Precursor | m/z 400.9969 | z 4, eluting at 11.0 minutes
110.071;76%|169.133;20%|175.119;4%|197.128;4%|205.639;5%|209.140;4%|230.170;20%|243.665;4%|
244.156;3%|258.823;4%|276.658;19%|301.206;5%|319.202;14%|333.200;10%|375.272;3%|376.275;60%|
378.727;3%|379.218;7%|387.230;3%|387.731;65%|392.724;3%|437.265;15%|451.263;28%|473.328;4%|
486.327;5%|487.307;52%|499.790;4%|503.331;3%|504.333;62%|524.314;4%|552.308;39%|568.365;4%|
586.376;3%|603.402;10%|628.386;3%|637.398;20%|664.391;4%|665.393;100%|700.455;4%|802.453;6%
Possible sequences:
1. [TMT6plex]-AHNIHVPVQK[TMT6plex] | 0.99
Modified residues: a TMT 6/10/11-plex tag on the N-terminus and a TMT 6/10/11-plex tag on K10
Chemical formula: C67[13C]8H123N19[15N]2O17
Precursor mass error: -1.9 ppm
Bonds covered: 8 of 9
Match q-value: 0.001
Organism: Chaetomium thermophilum
Observed mass: 1599.958 Da
Order not shown by the fragments: H2-N3
Peak labels: immonium H at 110.07; internal VP-CO at 169.13; internal VP at 197.13; intact tag at 230.17; y2-NH3^2+ at 244.16; b3^2+ at 276.66; b1 at 301.21; b4^2+ at 333.20; y1 at 376.28; b5-H2O^2+ at 392.72; b6^2+ at 451.26; y2-H2O at 486.33; y2-NH3 at 487.31; b7^2+ at 499.79; y2 at 504.33; a3 at 524.31; b3 at 552.31; y3-NH3 at 586.38; y3 at 603.40; a4 at 637.40; b4 at 665.39; y4 at 700.46; b5 at 802.45

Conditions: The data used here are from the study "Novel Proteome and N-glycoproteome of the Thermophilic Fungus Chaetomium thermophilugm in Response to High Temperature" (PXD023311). organism=Thermochaetoides thermophila. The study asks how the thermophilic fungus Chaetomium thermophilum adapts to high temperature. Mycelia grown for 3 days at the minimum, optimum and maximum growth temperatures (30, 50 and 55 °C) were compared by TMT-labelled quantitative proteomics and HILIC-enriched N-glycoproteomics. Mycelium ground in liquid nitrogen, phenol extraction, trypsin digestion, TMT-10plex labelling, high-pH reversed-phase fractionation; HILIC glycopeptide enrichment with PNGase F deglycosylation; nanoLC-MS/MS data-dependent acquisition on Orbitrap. Recorded for this sample: strain: CGMCC 3.17990; material: mycelium; medium: CCM medium; time: 3 days growth; temperature: 30, 50 and 55 °C mixed in one TMT set; fraction: 1. The digesting enzyme was trypsin. Instrument = Q Exactive Plus; fragmentation = HCD.